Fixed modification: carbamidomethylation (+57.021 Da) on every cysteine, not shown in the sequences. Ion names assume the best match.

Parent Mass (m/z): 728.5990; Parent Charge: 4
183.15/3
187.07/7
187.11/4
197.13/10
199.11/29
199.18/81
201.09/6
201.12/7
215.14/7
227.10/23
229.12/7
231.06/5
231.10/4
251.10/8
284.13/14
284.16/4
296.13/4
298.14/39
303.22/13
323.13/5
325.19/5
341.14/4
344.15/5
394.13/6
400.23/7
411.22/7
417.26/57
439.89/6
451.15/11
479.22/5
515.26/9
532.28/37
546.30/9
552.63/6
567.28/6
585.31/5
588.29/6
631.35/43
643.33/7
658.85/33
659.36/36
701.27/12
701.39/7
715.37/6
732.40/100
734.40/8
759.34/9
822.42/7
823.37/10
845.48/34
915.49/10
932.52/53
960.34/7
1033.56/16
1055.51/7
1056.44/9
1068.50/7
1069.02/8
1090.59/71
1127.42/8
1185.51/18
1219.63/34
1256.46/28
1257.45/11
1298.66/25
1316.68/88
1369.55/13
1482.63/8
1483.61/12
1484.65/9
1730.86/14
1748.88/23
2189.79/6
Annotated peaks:
y2 +KR: 303.22
y3 +N: 417.26
y4 +D: 532.28
y5 +V: 631.35
y6 +T: 732.40
y7 +L: 845.48
y8 +S: 932.52
y9 +T: 1033.56
y10 +G: 1090.59
y11 +E: 1219.63
y12 +P: 1316.68
y12++: 658.85
y19++: 1068.50
b9: 1056.44
b10 +E: 1185.51
b13 +PAE: 1482.63
y3-NH3: 400.23
y4-NH3: 515.26
y8-NH3: 915.49
y12-H2O: 1298.66
a2: 199.18
int(EG): 187.07
int(LT-H2O): 197.13
int(EP-CO): 199.11
int(AE): 201.09
int(SL): 201.12
int(LT): 215.14
int(EP): 227.10
int(ID): 229.12
int(DD): 231.06
int(PEG): 284.13
int(EPA): 298.14
int(IDD): 344.15
int(DDY): 394.13
int(PAEL): 411.22
int(DDYG): 451.15
Possible sequences:
1. LIDDYGVEEEPAELPEGTSLTVDNKR, carrying a sodium ion in place of a proton (+21.982 Da) at an undetermined site | 90%
Protein: Transcriptional activator protein Pur-alpha (PURA, Q00577) | Residues: 205-230 | Taxon: Homo sapiens | Observed mass: 2910.367 Da

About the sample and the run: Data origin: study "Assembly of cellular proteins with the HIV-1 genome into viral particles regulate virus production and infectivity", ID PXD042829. Species sampled: Homo sapiens. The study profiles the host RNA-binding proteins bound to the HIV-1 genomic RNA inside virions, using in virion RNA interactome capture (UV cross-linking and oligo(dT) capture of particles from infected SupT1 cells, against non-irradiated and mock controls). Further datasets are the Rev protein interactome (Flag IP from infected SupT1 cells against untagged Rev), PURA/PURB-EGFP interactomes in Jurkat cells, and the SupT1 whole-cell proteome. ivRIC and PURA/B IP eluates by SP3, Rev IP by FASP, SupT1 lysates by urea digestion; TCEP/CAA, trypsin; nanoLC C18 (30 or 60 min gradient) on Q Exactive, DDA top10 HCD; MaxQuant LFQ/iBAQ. Sample conditions: strain: Jurkat Flp-In T-REx; material: GFP-trap immunoprecipitate from cell lysate. enzyme=trypsin. Run on Q Exactive. Processing: isotope clusters collapsed and converted to charge 1; other peaks left as measured.